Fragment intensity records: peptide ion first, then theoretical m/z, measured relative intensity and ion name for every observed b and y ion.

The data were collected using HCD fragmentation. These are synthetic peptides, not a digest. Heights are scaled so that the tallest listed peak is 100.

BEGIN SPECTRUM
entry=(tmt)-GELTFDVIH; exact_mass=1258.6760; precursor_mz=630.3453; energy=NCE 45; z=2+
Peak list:
156.077 100 "y1"
269.161 7 "y2"
287.192 5 "b1"
416.234 30 "b2"
529.318 25 "b3"
630.366 25 "b4"
777.434 5 "b5"
892.461 72 "b6"
991.530 3 "b7"
END SPECTRUM

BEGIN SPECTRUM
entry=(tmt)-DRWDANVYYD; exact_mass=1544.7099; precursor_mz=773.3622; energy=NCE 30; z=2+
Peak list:
297.108 21 "y2"
345.197 6 "b1"
437.224 2 "b5(2+)"
460.171 5 "y3"
494.246 39 "b6(2+)"
501.298 2 "b2"
543.780 57 "b7(2+)"
625.312 100 "b8(2+)"
706.843 36 "b9(2+)"
802.405 9 "b4"
873.442 2 "b5"
987.485 11 "b6"
1086.553 17 "b7"
1201.527 3 "y9"
1249.616 15 "b8"
END SPECTRUM

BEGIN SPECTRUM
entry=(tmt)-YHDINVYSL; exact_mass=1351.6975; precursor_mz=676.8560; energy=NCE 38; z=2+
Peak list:
132.102 3 "y1"
219.134 9 "y2"
379.705 26 "b4(2+)"
382.197 1 "y3"
393.234 4 "b1"
436.727 100 "b5(2+)"
486.261 11 "b6(2+)"
530.292 6 "b2"
645.319 21 "b3"
758.403 6 "b4"
872.446 13 "b5"
971.515 3 "b6"
END SPECTRUM

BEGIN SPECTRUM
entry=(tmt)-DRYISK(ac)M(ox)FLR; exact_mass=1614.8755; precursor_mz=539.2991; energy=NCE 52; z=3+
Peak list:
175.119 100 "y1"
251.153 51 "b2(2+)"
288.203 14 "y2"
332.684 9 "b3(2+)"
345.197 37 "b1"
389.226 4 "b4(2+)"
432.742 12 "b5(2+)"
435.271 17 "y3"
501.298 9 "b2"
517.795 16 "b6(2+)"
636.350 1 "y9(2+)"
664.362 3 "b3"
777.446 2 "b4"
864.478 11 "b5"
1034.583 2 "b6"
END SPECTRUM

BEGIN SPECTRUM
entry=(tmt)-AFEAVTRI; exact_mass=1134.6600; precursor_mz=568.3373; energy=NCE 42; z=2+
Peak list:
132.102 4 "y1"
288.203 7 "y2"
301.207 34 "b1"
389.251 5 "y3"
448.276 23 "b2"
488.319 3 "y4"
502.790 15 "b7(2+)"
559.356 25 "y5"
577.318 65 "b3"
648.355 100 "b4"
688.399 6 "y6"
747.424 36 "b5"
835.467 10 "y7"
848.472 13 "b6"
END SPECTRUM

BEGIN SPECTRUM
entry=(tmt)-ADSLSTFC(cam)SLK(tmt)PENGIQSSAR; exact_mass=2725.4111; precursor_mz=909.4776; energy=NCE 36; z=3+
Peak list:
175.119 20 "y1"
246.156 3 "y2"
301.207 13 "b1"
333.188 3 "y3"
416.234 37 "b2"
420.220 6 "y4"
503.266 11 "b3"
529.765 1 "y10(2+)"
548.279 6 "y5"
616.350 15 "b4"
661.363 3 "y6"
703.382 14 "b5"
708.394 13 "y11(2+)"
718.384 10 "y7"
764.936 6 "y12(2+)"
804.430 13 "b6"
808.452 8 "y13(2+)"
832.427 16 "y8"
834.955 63 "b11(2+)"
888.467 20 "y14(2+)"
948.003 7 "b13(2+)"
951.498 10 "b7"
961.470 5 "y9"
962.001 4 "y15(2+)"
1005.024 5 "b14(2+)"
1012.525 6 "y16(2+)"
1033.535 8 "b15(2+)"
1056.041 9 "y17(2+)"
1058.522 100 "y10"
1090.077 9 "b16(2+)"
1111.529 6 "b8"
1112.583 6 "y18(2+)"
1154.106 3 "b17(2+)"
1156.099 17 "y19(2+)"
1197.622 2 "b18(2+)"
1198.561 9 "b9"
1213.613 6 "y20(2+)"
1241.138 3 "b19(2+)"
1276.657 15 "b20(2+)"
1311.645 7 "b10"
1415.780 6 "y11"
1668.903 2 "b11"
1775.927 2 "y14"
END SPECTRUM

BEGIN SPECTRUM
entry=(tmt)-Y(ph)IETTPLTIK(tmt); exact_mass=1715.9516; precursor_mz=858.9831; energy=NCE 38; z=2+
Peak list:
376.276 100 "y1"
473.200 71 "b1"
489.360 33 "y2"
586.284 23 "b2"
590.407 36 "y3"
703.492 7 "y4"
715.327 37 "b3"
800.544 74 "y5"
816.374 17 "b4"
901.592 13 "y6"
917.422 20 "b5"
1002.640 9 "y7"
1127.559 8 "b7"
1131.682 10 "y8"
1244.766 5 "y9"
END SPECTRUM